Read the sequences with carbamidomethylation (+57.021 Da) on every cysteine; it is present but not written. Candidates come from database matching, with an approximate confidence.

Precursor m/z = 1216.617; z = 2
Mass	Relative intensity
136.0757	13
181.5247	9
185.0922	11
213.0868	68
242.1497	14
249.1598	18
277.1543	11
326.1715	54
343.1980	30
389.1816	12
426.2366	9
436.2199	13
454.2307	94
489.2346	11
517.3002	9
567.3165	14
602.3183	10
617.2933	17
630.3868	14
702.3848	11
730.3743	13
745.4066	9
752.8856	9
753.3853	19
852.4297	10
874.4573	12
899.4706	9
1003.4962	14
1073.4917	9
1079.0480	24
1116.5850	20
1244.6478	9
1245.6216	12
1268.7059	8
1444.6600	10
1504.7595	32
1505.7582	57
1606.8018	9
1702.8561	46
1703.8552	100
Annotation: y4 517.3002; y5 630.3868; y6 745.4066; y7 874.4573; y8 1003.4962; y9 1116.5850; y10 1244.6478; y12 1504.7595; y12^2+ 752.8856; y14 1702.8561; b2 277.1543; b4 489.2346; b5 602.3183; b6 730.3743; a2 249.1598; a6 702.3848; internal-PDL 326.1715; internal-PYQ 389.1816; internal-PDLQ 454.2307; Y immonium 136.0757; y12 iso1 1505.7582
Leading candidate: IYPDLQPTPYQLEEDLEQLK
Posterior probability: 99%
Modified residues: none | Molecular formula: C111H170N24O37 | Source protein: 3-deoxy-manno-octulosonate cytidylyltransferase (KIW84_056404, A0A9D5AMJ8) | Organism: Pisum sativum | Order not fixed by the main ion series: I1-Y2, P3-D4, P7-T8, P9-Y10, E17-K20

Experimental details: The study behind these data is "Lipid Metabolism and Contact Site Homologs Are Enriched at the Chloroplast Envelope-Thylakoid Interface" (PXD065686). Source species: Lathyrus oleraceus. Experimental condition: material: chloroplast membrane fraction; extract: sucrose gradient membrane fraction, in-gel tryptic digest. Digestion enzyme: trypsin. The instrument was Orbitrap Eclipse.